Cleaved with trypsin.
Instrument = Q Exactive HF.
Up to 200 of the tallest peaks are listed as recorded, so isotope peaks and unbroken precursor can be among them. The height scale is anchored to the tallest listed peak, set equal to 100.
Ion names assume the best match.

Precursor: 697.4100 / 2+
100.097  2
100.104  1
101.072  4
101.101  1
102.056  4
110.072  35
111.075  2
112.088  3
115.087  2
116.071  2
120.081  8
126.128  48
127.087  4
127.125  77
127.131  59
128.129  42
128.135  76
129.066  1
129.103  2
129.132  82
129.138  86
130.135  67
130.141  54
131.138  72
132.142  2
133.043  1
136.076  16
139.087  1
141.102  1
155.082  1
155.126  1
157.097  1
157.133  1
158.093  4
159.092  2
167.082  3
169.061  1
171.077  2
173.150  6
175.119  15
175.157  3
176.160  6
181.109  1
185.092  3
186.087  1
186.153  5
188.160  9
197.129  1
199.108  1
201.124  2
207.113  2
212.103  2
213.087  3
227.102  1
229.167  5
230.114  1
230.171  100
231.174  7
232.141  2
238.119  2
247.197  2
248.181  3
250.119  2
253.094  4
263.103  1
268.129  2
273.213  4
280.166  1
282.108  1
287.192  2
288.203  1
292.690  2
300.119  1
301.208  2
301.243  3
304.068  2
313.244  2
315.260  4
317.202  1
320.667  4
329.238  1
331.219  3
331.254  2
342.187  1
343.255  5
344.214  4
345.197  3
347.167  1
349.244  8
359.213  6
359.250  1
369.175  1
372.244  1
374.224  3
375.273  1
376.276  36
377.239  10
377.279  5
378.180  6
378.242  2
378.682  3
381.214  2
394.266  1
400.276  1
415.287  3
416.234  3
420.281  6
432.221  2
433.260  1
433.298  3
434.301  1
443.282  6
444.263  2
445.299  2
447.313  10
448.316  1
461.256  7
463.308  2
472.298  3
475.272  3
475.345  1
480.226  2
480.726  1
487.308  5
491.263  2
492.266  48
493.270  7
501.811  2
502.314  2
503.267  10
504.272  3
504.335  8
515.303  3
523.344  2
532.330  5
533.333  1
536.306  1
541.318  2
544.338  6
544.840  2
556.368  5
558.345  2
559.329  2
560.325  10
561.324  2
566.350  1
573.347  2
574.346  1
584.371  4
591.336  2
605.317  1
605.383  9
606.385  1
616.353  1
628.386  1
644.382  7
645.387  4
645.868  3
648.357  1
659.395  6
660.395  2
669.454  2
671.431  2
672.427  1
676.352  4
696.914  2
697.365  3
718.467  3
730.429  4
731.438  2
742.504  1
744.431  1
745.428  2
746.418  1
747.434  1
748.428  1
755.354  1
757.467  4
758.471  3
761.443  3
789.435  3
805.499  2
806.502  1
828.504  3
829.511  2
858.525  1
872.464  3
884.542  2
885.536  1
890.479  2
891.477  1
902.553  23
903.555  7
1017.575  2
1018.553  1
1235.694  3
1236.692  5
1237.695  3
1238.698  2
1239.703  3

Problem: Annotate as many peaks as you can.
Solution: 101.072 = Imm-Q, 120.081 = Imm-F, 126.128 = tag reporter, 127.125 = tag reporter, 127.131 = tag reporter, 128.129 = tag reporter, 128.135 = tag reporter, 129.132 = tag reporter, 129.138 = tag reporter, 130.135 = tag reporter, 130.141 = tag reporter, 131.138 = tag reporter, 132.142 = tag reporter 13C, 230.171 = cleaved tag, 231.174 = cleaved tag 13C, 282.108 = internal DPS-H2O, 300.119 = internal DPS, 349.244 = a1, 359.250 = y1-NH3, 376.276 = y1, 377.239 = b1, 377.279 = y1 13C, 378.242 = b1 13C, 487.308 = y2-NH3, 492.266 = b2, 493.270 = b2 13C, 504.335 = y2, 605.383 = y3, 606.385 = y3 13C, 648.357 = a4, 676.352 = b4, 718.467 = y4, 761.443 = a5, 789.435 = b5, 805.499 = y5, 806.502 = y5 13C, 884.542 = y6-H2O, 890.479 = b6, 891.477 = b6 13C, 902.553 = y6, 903.555 = y6 13C, 1017.575 = y7

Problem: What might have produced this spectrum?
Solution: (tmt)-FDPSLTQK(tmt)
Est. probability: 0.99

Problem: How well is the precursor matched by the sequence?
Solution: m/z (calc) = 697.4082; error = +2.6 ppm.

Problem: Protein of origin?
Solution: Alpha-2-antiplasmin (Serpinf2, Q61247), residues 245 to 252.

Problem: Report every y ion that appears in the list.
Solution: y1, y2, y3, y4, y5, y6 and y7.

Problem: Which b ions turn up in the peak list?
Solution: b1, b2, b4, b5 and b6.